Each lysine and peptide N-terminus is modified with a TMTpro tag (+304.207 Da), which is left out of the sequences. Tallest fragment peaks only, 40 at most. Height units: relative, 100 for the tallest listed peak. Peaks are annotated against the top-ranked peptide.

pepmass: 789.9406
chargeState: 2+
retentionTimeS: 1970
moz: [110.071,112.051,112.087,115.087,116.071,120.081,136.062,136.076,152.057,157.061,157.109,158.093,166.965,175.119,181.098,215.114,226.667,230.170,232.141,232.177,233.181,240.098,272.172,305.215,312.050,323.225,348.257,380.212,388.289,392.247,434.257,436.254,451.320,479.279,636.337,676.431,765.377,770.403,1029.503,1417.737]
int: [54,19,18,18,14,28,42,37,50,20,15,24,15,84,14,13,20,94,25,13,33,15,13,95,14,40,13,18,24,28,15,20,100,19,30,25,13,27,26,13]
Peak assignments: 451.320 [y1 +K], 392.247 [b1 +S], 479.279 [b2 +S], 770.403 [b5 +YGA], 1029.503 [b7 +MQ], 136.076 [imm(Y)], 305.215 [cleaved tag]
Candidates:
1. SSYGAMQVK (99%)
Mods: only the fixed ones | Formula: C57[13C]14H117N13[15N]4O20S | Theoretical neutral mass: 1577.8733 Da | Mass error: -4.2 ppm | Matched intensity: 28% | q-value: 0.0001

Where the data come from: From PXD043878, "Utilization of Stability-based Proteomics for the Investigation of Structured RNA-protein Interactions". Species sampled: Homo sapiens. The sample: strain: LNCaP; material: nuclear lysate. Protein digestion was performed with trypsin. Which instrument and fragmentation? Orbitrap Exploris 480 and HCD.